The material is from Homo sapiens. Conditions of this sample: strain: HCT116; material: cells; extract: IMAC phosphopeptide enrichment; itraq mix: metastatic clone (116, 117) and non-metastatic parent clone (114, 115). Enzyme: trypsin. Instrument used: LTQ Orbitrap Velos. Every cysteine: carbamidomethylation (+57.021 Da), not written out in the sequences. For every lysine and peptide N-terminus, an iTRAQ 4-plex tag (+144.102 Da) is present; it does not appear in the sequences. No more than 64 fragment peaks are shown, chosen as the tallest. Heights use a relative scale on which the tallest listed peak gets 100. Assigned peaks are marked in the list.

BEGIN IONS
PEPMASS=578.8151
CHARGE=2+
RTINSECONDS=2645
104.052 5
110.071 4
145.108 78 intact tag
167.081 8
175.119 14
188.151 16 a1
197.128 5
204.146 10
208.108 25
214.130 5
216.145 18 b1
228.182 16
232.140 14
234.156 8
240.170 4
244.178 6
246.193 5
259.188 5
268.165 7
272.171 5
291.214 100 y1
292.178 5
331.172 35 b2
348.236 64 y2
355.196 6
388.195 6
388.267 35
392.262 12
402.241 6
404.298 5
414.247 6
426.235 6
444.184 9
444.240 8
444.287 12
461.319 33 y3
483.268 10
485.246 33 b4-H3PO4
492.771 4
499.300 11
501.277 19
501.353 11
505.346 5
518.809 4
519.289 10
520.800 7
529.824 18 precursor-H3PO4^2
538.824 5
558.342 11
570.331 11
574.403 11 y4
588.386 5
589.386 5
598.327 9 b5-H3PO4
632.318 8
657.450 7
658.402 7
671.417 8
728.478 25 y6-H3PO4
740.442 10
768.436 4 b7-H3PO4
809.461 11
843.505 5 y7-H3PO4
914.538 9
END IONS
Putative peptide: ADAT(ph)LIGK
Match confidence: very strong
PTMs: phosphorylation on T4 | Monoisotopic mass: 1155.6144 Da | Mass error: +1.1 ppm | Explained intensity: 51% | Protein's organism: Homo sapiens | Measured neutral mass: 1155.616 Da | Order taken from the database: A3-T4